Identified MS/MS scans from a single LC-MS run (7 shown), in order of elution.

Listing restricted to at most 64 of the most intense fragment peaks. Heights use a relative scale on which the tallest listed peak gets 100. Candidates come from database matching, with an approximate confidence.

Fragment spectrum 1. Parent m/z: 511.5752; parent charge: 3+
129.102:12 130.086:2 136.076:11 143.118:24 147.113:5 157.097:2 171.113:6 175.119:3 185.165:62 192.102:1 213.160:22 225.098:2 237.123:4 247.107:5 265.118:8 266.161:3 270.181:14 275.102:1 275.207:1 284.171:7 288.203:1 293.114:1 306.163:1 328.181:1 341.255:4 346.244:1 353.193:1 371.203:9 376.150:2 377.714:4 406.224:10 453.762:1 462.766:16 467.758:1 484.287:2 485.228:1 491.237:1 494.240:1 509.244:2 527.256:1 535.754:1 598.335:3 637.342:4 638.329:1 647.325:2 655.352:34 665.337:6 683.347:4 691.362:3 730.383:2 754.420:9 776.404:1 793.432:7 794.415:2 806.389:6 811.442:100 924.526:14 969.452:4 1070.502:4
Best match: GIEYTYDSEEAKK
Assignment confidence: good
What each peak is: 147.113 -> y1 | 275.207 -> y2 | 346.244 -> y3 | 691.362 -> y6 | 806.389 -> y7 | 969.452 -> y8 | 485.228 -> y8^2+ | 1070.502 -> y9 | 535.754 -> y9^2+ | 171.113 -> b2 | 129.102 -> y1-H2O | 130.086 -> y1-NH3 | 143.118 -> a2 | 136.076 -> immonium Y
Probable second peptide in the scan: VLGVGNISHK [z=2] - 213.160 -> b2 | 270.181 -> b3 | 284.171 -> y2 | 371.203 -> y3 | 484.287 -> y4 | 598.335 -> y5 | 655.352 -> y6 | 754.420 -> y7 | 811.442 -> y8 | 924.526 -> y9

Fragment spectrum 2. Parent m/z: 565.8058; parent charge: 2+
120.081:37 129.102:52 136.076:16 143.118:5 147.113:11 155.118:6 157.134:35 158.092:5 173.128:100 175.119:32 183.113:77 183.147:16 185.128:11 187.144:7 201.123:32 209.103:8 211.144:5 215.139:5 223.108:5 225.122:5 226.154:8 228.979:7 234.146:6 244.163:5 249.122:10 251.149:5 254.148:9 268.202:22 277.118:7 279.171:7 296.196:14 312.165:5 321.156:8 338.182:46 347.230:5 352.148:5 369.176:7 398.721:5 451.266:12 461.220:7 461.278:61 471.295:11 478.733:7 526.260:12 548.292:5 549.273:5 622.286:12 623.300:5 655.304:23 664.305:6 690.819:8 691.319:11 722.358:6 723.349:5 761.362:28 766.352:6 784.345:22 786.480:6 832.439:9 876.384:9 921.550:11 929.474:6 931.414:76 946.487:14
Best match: ALNGDELAISK
Assignment confidence: good
What each peak is: 147.113 -> y1 | 234.146 -> y2 | 347.230 -> y3 | 832.439 -> y8 | 946.487 -> y9 | 185.128 -> b2 | 129.102 -> y1-H2O | 929.474 -> y9-NH3 | 338.182 -> b4-H2O | 157.134 -> a2
Probable second peptide in the scan: TVFEEYTSR [z=2] - 175.119 -> y1 | 201.123 -> b2 | 526.260 -> y4 | 655.304 -> y5 | 784.345 -> y6 | 931.414 -> y7

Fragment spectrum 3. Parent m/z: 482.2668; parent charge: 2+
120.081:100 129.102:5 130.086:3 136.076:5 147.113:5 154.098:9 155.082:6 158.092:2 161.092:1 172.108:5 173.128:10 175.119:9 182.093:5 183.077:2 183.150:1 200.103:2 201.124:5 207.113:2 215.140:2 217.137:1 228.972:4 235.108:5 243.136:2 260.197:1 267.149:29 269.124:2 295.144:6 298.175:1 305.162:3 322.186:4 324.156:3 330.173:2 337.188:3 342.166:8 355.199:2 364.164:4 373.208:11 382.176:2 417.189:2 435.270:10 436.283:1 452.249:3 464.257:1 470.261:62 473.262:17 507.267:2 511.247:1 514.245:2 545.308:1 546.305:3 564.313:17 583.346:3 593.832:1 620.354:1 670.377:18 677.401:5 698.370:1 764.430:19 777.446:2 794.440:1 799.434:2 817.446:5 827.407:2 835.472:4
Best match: QASLELFR
Assignment confidence: firm
What each peak is: 175.119 -> y1 | 322.186 -> y2 | 435.270 -> y3 | 564.313 -> y4 | 677.401 -> y5 | 764.430 -> y6 | 835.472 -> y7 | 200.103 -> b2 | 158.092 -> y1-NH3 | 305.162 -> y2-NH3 | 546.305 -> y4-H2O | 182.093 -> b2-H2O | 183.077 -> b2-NH3 | 269.124 -> b3-H2O | 511.247 -> b5-H2O | 172.108 -> a2 | 473.262 -> precursor-H2O^2+ | 173.128 -> internal-SL-CO | 201.124 -> internal-SL | 215.140 -> internal-LE-CO | 243.136 -> internal-LE | 120.081 -> immonium F
Probable second peptide in the scan: FFSLPPEK [z=2] - 147.113 -> y1 | 295.144 -> b2 | 373.208 -> y3 | 382.176 -> b3 | 470.261 -> y4 | 583.346 -> y5 | 670.377 -> y6 | 817.446 -> y7

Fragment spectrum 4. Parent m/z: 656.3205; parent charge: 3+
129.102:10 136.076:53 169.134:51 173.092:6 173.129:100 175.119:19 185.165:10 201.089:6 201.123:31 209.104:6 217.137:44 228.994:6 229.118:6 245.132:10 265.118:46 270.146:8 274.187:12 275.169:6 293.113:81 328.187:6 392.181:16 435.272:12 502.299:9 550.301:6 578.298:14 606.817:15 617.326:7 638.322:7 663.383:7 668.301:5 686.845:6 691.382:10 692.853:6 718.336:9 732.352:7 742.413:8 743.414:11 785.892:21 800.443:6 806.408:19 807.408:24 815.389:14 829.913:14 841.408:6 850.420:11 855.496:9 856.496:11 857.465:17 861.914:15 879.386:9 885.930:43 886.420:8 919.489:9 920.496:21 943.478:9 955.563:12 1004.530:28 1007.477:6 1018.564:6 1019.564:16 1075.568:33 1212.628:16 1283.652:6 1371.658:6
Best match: IMSTVADELKM(+15.99)DDVEVR
Assignment confidence: good
What each peak is: 175.119 -> y1 | 274.187 -> y2 | 502.299 -> y4 | 617.326 -> y5 | 732.352 -> y6 | 879.386 -> y7 | 1007.477 -> y8 | 861.914 -> y15^2+ | 245.132 -> b2 | 718.336 -> b7 | 815.389 -> y7-CH4SO | 943.478 -> y8-CH4SO | 829.913 -> y15-CH4SO^2+ | 217.137 -> a2
Probable second peptide in the scan: YEVIDIGM(+15.99)VQK [z=2] - 293.113 -> b2 | 392.181 -> b3 | 578.298 -> y5 | 691.382 -> y6 | 806.408 -> y7 | 919.489 -> y8 | 1018.564 -> y9

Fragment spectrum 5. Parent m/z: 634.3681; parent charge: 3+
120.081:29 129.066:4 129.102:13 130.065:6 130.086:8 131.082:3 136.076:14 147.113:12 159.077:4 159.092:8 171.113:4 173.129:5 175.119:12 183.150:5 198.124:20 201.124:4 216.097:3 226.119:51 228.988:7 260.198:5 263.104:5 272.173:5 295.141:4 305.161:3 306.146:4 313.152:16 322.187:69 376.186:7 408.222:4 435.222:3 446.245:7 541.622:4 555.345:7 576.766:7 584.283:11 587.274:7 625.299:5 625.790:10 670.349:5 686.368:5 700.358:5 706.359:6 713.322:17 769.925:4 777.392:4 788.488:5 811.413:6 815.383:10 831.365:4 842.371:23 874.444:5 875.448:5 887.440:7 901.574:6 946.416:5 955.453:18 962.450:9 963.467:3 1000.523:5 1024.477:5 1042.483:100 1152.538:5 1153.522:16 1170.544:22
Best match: RIVADMNSLLDKTVVVK
Assignment confidence: good
What each peak is: 147.113 -> y1 | 173.129 -> y3^2+ | 788.488 -> y7 | 901.574 -> y8 | 686.368 -> b6 | 887.440 -> b8 | 1000.523 -> b9 | 129.102 -> y1-H2O | 130.086 -> y1-NH3 | 435.222 -> b8-H2O^2+ | 670.349 -> b12-NH3^2+ | 769.925 -> b14-H2O^2+
Probable second peptide in the scan: SAFFDLSHMGR [z=2] - 159.077 -> b2 | 175.119 -> y1 | 306.146 -> b3 | 587.274 -> y5 | 700.358 -> y6 | 815.383 -> y7 | 962.450 -> y8

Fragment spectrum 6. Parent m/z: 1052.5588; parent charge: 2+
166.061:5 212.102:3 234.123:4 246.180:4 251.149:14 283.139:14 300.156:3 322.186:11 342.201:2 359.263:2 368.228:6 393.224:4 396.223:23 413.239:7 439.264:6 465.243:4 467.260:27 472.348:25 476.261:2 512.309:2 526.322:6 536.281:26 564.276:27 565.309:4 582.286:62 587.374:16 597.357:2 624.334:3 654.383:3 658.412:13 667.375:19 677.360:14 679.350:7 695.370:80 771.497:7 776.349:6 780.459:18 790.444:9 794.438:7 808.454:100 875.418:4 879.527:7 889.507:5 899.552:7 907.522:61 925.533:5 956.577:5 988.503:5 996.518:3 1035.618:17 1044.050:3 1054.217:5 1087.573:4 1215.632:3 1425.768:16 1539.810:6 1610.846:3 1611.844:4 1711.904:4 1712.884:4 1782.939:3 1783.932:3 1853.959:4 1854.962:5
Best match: IHAATANPLQVVVAETEQGR
Assignment confidence: firm
What each peak is: 988.503 -> y9 | 1087.573 -> y10 | 1215.632 -> y11 | 1425.768 -> y13 | 1539.810 -> y14 | 1610.846 -> y15 | 1711.904 -> y16 | 1782.939 -> y17 | 1853.959 -> y18 | 251.149 -> b2 | 322.186 -> b3 | 393.224 -> b4 | 565.309 -> b6 | 679.350 -> b7 | 476.261 -> b5-H2O | 1854.962 -> b18-H2O | 1044.050 -> precursor-NH3^2+ | 283.139 -> internal-ANP | 300.156 -> internal-VAE | 396.223 -> internal-ANPL | 1611.844 -> y15 13C | 1783.932 -> y17 13C

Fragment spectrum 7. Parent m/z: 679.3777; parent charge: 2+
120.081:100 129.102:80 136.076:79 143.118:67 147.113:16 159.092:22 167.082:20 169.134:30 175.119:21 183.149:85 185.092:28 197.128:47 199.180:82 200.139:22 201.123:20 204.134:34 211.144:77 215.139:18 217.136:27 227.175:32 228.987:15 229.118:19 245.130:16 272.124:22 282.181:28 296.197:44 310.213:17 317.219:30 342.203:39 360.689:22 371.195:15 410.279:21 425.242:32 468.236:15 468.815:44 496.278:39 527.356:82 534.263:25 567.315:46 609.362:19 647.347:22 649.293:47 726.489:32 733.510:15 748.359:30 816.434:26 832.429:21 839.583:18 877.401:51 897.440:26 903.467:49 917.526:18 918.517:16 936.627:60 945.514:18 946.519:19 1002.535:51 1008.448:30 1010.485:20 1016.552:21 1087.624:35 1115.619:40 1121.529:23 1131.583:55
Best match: LIDISWDILNR
Assignment confidence: firm
What each peak is: 175.119 -> y1 | 816.434 -> y6 | 903.467 -> y7 | 1016.552 -> y8 | 1131.583 -> y9 | 227.175 -> b2 | 342.203 -> b3 | 199.180 -> a2 | 159.092 -> immonium W

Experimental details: The sample: organism: Metallosphaera javensis; material: whole cells; treatment: none (host monoculture). The protease here was trypsin. The instrument was Orbitrap Exploris 480, and the fragmentation method was HCD.